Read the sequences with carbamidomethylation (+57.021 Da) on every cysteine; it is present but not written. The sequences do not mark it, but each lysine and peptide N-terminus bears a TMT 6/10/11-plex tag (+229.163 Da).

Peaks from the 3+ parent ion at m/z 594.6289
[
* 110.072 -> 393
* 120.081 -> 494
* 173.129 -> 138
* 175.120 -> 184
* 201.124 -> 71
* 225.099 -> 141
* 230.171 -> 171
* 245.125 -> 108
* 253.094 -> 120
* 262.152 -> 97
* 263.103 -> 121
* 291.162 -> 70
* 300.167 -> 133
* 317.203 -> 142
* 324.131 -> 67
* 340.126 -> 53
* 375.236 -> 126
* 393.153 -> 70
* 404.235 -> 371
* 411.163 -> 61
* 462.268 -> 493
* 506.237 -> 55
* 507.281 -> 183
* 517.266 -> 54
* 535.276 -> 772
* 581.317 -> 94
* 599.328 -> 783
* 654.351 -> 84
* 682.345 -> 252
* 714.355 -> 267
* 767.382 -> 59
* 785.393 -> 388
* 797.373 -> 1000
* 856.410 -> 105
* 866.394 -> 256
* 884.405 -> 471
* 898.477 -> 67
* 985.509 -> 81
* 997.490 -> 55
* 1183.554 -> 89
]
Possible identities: unknown

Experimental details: The sample derives from Mus musculus. The study examines signaling changes underlying beta-cell dysfunction in obese diabetic db/db mice and their recovery toward a normal phenotype when moved from a hyperglycemic to a euglycemic environment. Pancreatic islets from db/db and wild-type mice were profiled by TMT-based quantitative phosphoproteomics and sialylated N-glycopeptide proteomics. Conditions of this sample: strain: C57BL/6J; material: pancreatic islets.